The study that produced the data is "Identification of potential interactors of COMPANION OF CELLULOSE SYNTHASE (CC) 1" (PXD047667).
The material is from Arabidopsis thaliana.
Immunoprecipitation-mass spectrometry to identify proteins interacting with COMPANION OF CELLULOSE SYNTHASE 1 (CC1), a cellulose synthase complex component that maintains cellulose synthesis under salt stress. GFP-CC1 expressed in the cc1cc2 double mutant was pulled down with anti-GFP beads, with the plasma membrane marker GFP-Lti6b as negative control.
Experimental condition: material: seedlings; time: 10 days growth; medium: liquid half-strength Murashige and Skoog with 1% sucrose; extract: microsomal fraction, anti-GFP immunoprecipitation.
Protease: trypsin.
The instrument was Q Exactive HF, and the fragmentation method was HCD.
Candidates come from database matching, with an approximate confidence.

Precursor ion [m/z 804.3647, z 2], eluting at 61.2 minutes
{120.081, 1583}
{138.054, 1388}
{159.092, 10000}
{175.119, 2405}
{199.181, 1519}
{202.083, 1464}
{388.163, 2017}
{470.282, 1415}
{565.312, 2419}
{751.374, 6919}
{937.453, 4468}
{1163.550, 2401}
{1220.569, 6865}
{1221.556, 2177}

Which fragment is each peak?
{"175.119": "y(1)+", "565.312": "y(5)+", "751.374": "y(7)+", "937.453": "y(8)+", "1163.550": "y(10)+", "1220.569": "y(11)+", "202.083": "b(2)+", "388.163": "b(3)+", "159.092": "imm(W)"}

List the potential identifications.
NSWGPEWGEGGYLR (0.99)

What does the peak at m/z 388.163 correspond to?
m/z 388.163 is b(3)+: the first 3 residues (NSW), charge 1+.